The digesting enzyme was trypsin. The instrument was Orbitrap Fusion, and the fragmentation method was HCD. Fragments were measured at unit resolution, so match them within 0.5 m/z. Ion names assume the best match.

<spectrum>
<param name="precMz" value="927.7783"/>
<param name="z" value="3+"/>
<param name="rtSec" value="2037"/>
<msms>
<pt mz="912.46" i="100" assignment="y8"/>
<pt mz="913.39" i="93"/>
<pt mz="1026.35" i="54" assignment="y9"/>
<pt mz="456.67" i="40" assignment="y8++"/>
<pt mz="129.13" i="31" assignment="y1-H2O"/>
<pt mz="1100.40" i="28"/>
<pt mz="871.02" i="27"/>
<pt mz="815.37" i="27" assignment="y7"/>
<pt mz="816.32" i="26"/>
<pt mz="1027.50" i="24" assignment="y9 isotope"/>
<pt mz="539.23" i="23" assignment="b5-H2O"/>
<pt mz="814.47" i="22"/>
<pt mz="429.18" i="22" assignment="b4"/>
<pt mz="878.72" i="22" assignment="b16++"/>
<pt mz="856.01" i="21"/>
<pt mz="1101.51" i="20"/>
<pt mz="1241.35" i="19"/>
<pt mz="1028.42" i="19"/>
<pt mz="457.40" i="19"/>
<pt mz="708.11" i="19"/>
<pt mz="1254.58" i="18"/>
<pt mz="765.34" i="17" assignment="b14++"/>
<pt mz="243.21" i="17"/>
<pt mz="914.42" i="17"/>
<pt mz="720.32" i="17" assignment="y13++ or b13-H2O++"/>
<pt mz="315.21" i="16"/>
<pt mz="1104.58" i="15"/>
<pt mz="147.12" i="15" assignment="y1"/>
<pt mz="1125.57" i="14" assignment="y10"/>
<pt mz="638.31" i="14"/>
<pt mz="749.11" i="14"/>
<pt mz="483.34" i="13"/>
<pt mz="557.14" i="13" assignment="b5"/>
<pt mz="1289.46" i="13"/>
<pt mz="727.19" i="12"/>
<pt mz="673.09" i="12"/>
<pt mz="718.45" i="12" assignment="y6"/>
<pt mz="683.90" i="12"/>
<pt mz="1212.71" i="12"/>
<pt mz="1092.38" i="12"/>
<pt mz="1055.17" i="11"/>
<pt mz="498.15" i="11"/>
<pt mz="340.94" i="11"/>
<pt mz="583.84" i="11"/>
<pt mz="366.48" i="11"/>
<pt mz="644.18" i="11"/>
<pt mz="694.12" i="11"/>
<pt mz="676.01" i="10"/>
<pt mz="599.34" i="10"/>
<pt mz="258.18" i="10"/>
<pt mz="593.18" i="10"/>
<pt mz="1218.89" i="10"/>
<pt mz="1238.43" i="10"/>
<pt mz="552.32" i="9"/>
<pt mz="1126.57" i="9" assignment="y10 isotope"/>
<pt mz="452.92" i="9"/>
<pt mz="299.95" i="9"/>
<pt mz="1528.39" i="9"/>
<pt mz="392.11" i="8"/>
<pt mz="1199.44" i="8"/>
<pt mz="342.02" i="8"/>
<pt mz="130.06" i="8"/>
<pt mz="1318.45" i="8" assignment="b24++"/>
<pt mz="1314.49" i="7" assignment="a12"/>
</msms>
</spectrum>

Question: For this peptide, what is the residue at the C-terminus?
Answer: The residue is lysine (K).

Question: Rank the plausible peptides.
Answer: ADLEQPTTKDQDDAQVNPPSQEVQK
ID confidence: secure